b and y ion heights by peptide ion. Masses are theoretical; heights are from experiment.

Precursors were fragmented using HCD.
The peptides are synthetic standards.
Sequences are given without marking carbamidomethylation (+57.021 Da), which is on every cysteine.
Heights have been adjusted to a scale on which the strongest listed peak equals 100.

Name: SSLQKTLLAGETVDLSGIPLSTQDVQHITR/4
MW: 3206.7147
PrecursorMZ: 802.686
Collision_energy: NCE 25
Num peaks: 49
175.071 1 b2+
175.119 2 y1+
276.167 4 y2+
288.155 1 b3+
389.251 3 y3+
416.214 5 b4+
465.584 4 y12+++
471.785 2 b9++
500.295 1 b10++
526.310 6 y4+
544.309 3 b5+
549.289 1 y9++
564.817 6 b11++
592.805 6 y10++
615.340 11 b12++
627.334 1 y17+++
645.357 2 b6+
649.347 3 y11++
654.368 5 y5+
697.873 100 y12++
722.388 9 b14++
753.437 5 y6+
754.415 11 y13++
758.441 6 b7+
778.930 2 b15++
782.926 20 y14++
822.446 3 b16++
826.442 25 y15++
850.957 3 b17++
868.464 4 y7+
871.525 13 b8+
882.984 11 y16++
907.499 1 b18++
940.497 29 y17++
940.498 29 b27+++
942.562 11 b9+
990.031 7 y18++
996.522 5 y8+
999.583 6 b10+
1040.555 6 y19++
1097.570 4 y9+
1105.077 2 y20++
1128.626 6 b11+
1133.587 3 y21++
1184.602 9 y10+
1229.674 3 b12+
1394.739 23 y12+
1396.761 6 y26++
1443.769 2 b14+

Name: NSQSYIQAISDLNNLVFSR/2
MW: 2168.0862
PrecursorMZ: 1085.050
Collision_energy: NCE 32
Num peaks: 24
175.119 9 y1+
202.082 7 b2+
262.151 15 y2+
330.141 22 b3+
409.219 42 y3+
417.173 17 b4+
508.288 21 y4+
580.236 9 b5+
621.372 9 y5+
693.320 8 b6+
735.415 9 y6+
821.379 3 b7+
849.458 17 y7+
892.416 10 b8+
962.542 36 y8+
1005.500 3 b9+
1077.569 21 y9+
1164.601 100 y10+
1277.685 56 y11+
1348.722 57 y12+
1476.781 56 y13+
1589.865 32 y14+
1752.928 7 y15+
1839.960 8 y16+

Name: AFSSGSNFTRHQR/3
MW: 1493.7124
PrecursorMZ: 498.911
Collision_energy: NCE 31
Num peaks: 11
175.119 2 y1+
219.113 7 b2+
306.145 1 b3+
422.730 1 y6++
440.236 1 y3+
479.752 1 y7++
523.268 2 y8++
551.779 11 y9++
595.295 19 y10++
638.811 100 y11++
712.345 6 y12++

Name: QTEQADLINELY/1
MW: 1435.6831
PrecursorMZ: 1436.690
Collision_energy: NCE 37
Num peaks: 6
230.114 38 b2+
359.156 100 b3+
487.215 12 b4+
538.251 11 y4+
558.252 10 b5+
673.279 28 b6+

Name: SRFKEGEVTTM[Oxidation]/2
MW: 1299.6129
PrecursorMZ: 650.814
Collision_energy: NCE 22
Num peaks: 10
166.053 99 y1+
267.101 86 y2+
368.149 30 y3+
467.217 15 y4+
517.767 19 b9++
568.291 100 b10++
648.346 17 b5+
933.479 81 b8+
1034.526 57 b9+
1135.574 39 b10+

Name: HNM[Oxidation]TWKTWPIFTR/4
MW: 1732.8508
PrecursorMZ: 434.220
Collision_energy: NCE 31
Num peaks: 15
175.119 23 y1+
212.121 1 y3++
252.109 5 b2+
276.167 11 y2+
317.190 2 y5++
399.145 2 b3+
423.235 100 y3+
458.211 6 b7++
500.192 5 b4+
536.319 17 y4+
551.250 31 b8++
633.372 4 y5+
686.271 8 b5+
814.366 5 b6+
915.414 1 b7+

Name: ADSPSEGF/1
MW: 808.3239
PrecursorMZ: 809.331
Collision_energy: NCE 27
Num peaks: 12
166.086 4 y1+
187.071 1 b2+
223.108 2 y2+
274.103 8 b3+
352.150 6 y3+
371.156 17 b4+
439.182 4 y4+
458.188 12 b5+
536.235 100 y5+
587.231 20 b6+
623.267 31 y6+
644.252 11 b7+

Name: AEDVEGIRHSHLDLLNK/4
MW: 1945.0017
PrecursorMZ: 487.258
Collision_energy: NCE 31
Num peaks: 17
131.081 4 y2++
147.113 24 y1+
201.087 32 b2+
244.166 9 y4++
261.156 16 y2+
316.114 5 b3+
426.751 3 y7++
468.269 11 y12+++
511.283 16 y13+++
544.306 27 y14+++
582.648 100 y15+++
602.351 9 y5+
625.662 23 y16+++
701.899 18 y12++
715.435 8 y6+
766.421 31 y13++
873.468 4 y15++

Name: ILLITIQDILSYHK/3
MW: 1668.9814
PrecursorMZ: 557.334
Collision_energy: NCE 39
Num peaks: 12
147.113 23 y1+
227.175 100 b2+
284.172 25 y2+
340.259 13 b3+
447.235 9 y3+
534.267 28 y4+
647.351 20 y5+
760.435 9 y6+
875.462 22 y7+
1003.521 21 y8+
1116.605 9 y9+
1217.652 14 y10+

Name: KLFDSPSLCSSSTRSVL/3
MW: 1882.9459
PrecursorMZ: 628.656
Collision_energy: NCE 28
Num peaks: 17
132.102 48 y1+
242.186 15 b2+
389.255 8 b3+
498.743 11 y9++
504.282 13 b4+
524.760 12 b9++
568.276 8 b10++
575.351 21 y5+
591.314 14 b5+
662.383 43 y6+
749.415 55 y7+
775.398 50 b7+
827.399 23 b15++
836.447 100 y8+
876.933 33 b16++
888.483 70 b8+
996.478 43 y9+